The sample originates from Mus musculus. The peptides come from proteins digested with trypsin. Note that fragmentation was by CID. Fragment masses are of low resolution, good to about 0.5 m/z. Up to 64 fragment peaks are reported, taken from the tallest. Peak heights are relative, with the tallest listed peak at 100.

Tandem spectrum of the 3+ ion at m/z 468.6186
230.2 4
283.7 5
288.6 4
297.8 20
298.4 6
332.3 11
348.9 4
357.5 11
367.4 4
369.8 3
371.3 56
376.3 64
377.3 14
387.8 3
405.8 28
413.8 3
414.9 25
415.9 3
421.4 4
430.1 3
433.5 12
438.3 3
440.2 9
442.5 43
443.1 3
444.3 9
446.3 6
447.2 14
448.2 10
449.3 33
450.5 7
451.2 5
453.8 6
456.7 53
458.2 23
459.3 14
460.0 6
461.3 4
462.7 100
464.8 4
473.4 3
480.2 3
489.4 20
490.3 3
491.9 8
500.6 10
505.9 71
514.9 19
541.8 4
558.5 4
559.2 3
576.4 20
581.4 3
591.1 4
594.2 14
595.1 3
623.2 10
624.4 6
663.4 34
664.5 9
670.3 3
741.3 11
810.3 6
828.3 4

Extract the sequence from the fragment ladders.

Precursor record: m/z 468.6186 | charge 3+ | neutral mass 1402.834 Da.

y ladder from the C-terminus, baseline water + proton = 19.018:
y1 376.3: +357.3 = K(+229.16)
y2 489.4: +113.1 = L/I
y3 576.4: +87.0 = S
y4 663.4: +87.0 = S
Delta mass, final y ion to intact peptide (MH+): 740.4 = a gap (residues unknown)

Beginning at a proton (1.007), read the b ions from the N-terminus:
b? 594.2: +593.2 = a gap (residues unknown)
b? 741.3: +147.1 = F

Reading, N- to C-terminus: <593.2>FSSLK[+229.1629] (unresolved stretches are given as masses). Each L may be isoleucine.

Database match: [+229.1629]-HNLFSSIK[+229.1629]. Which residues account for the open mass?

The gap of 593.2 is [+229.1629]-HNL, calculated 593.349.
Calculated mass 1402.834 Da; observed 1402.834 Da.

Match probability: 0.99
Identified fragments: 297.8 -> b3(2+), 332.3 -> y4(2+), 371.3 -> b4(2+), 376.3 -> y1, 377.3 -> y1 13C, 405.8 -> y5(2+) or b5-H2O(2+), 414.9 -> b5(2+), 449.3 -> b6-H2O(2+), 458.2 -> b6(2+), 489.4 -> y2, 490.3 -> y2 13C, 505.9 -> b7-H2O(2+), 514.9 -> b7(2+), 576.4 -> y3, 594.2 -> b3, 595.1 -> b3 13C, 663.4 -> y4, 664.5 -> y4 13C, 741.3 -> b4